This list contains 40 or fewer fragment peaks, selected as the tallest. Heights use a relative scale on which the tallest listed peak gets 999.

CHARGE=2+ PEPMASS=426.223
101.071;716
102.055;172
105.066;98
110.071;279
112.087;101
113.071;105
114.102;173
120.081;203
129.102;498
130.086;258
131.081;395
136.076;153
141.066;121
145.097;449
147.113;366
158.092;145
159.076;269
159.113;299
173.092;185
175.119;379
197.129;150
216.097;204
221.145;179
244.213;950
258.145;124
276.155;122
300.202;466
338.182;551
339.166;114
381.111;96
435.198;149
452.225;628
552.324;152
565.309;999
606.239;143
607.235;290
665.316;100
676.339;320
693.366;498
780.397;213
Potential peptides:
1) ASQINYR - 0.99
Formula: C36H58N12O12
Monoisotopic mass: 850.4297 Da
Bonds covered: 6 of 6
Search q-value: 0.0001
Taxon: Entamoeba histolytica
Neutral mass: 850.431 Da
Fragment assignments: {"Imm-Q": 101.071, "Imm-R-NH3": 112.087, "a(2)": 131.081, "Imm-Y": 136.076, "b(2)-H2O": 141.066, "y(1)-NH3": 158.092, "b(2)": 159.076, "y(1)": 175.119, "internal SQ": 216.097, "y(2)": 338.182, "y(3)-NH3": 435.198, "y(3)": 452.225, "y(4)": 565.309, "y(5)-NH3": 676.339, "y(5)": 693.366, "y(6)": 780.397}

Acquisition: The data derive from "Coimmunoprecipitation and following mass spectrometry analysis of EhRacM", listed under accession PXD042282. The origin of the sample is Entamoeba histolytica HM-1:IMSS. Conditions of this sample: strain: HM-1:IMSS; material: trophozoites; genotype: HA-EhRacM overexpression; treatment: DSP crosslinking; medium: BIS medium; extract: anti-HA co-immunoprecipitation eluate. The peptides result from digestion with trypsin. Acquired on Orbitrap Fusion Lumos.